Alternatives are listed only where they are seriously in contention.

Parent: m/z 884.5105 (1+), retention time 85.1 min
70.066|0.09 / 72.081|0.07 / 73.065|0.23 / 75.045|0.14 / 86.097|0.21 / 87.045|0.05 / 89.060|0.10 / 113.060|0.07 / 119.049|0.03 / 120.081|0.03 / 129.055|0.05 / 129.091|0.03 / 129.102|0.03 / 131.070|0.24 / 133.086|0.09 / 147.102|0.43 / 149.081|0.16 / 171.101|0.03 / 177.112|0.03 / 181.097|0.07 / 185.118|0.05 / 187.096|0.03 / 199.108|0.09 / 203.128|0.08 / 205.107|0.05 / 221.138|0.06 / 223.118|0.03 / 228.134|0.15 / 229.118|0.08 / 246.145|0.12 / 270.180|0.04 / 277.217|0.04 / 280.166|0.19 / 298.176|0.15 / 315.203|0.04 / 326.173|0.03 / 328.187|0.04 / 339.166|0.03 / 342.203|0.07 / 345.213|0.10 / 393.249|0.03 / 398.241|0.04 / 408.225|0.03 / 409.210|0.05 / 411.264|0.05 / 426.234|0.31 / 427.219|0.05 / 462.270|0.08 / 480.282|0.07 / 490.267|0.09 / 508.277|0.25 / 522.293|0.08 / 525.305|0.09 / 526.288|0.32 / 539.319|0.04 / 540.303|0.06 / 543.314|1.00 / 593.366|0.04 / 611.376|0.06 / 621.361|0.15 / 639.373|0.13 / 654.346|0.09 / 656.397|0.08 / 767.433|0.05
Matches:
1) LDIPTVQV: 99%
Mods: none
Molecular formula: C40H69N9O13
Calculated mass: 883.5015 Da
Precursor mass error: +2.0 ppm
Intensity explained: 53%
Bond coverage: 5 of 7
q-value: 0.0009
Source protein: Probable ATP-dependent RNA helicase DDX49 (DDX49, Q9Y6V7)
Location: 312-319
Protein's organism: Homo sapiens
Residues whose order the peaks leave open: L1-D2, P4-T5
Ion assignments:
246.145  y2
345.213  y3
543.314  y5
656.397  y6
229.118  b2
342.203  b3
540.303  b5
639.373  b6
767.433  b7
228.134  y2-H2O
525.305  y5-H2O
526.288  y5-NH3
522.293  b5-H2O
621.361  b6-H2O
611.376  a6
280.166  internal PTV-H2O
298.176  internal PTV
326.173  internal DIP
411.264  internal IPTV
426.234  internal PTVQ
427.219  internal DIPT
70.066  imm P
72.081  imm V
86.097  imm L/I

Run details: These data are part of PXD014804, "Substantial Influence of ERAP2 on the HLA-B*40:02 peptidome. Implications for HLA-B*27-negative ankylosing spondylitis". Organism: Homo sapiens. HLA class I peptides immunopurified from 1x10^9 cells with W6/32 antibody, eluted with 1% TFA, 5 kDa filtered; Reprosil C18-Aqua capillary column, 180 min 7-40% acetonitrile gradient, Q Exactive Plus data-dependent MS/MS. No protease step here; the peptides were measured undigested. The data were collected using HCD fragmentation.